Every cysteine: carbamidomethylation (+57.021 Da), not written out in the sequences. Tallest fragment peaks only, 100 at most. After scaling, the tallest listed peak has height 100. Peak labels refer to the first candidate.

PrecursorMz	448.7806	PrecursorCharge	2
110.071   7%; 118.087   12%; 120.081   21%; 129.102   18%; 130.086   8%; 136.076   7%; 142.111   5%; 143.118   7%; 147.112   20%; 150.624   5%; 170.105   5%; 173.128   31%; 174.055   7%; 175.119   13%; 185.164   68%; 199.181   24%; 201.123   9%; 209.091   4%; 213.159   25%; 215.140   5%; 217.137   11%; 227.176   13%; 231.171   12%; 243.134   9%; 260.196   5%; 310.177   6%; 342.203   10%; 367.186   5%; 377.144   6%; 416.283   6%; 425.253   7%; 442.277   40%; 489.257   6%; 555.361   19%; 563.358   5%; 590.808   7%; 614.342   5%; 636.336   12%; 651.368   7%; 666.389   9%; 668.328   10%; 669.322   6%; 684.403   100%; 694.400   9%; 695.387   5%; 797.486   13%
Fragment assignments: [(175.119, "y(1)+ +R"), (442.277, "y(4)+ +PGI"), (555.361, "y(5)+ +L"), (684.403, "y(6)+ +E"), (797.486, "y(7)+ +I"), (213.159, "b(2)+ +VI"), (342.203, "b(3)+ +E"), (425.253, "y(4)-NH3+"), (666.389, "y(6)-H2O+"), (185.164, "a(2)+"), (215.140, "IE-CO internal"), (243.134, "IE internal")]
First choice: VIELPGIR
Probability correct: 99%
Other contenders: none
Molecular formula: C41H73N11O11; Explained intensity: 49%; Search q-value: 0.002; Neutral mass: 895.547 Da

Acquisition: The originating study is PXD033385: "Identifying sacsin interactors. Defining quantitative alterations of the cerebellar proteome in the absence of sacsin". Species listed for the study: Homo sapiens and Mus musculus. Sample conditions: strain: C57BL/6; material: cerebellum; genotype: Sacs knockout; extract: whole tissue lysate (8 M urea); method: Orbitrap Exploris 480. The peptides come from proteins digested with trypsin. MS2 fragmentation method: HCD.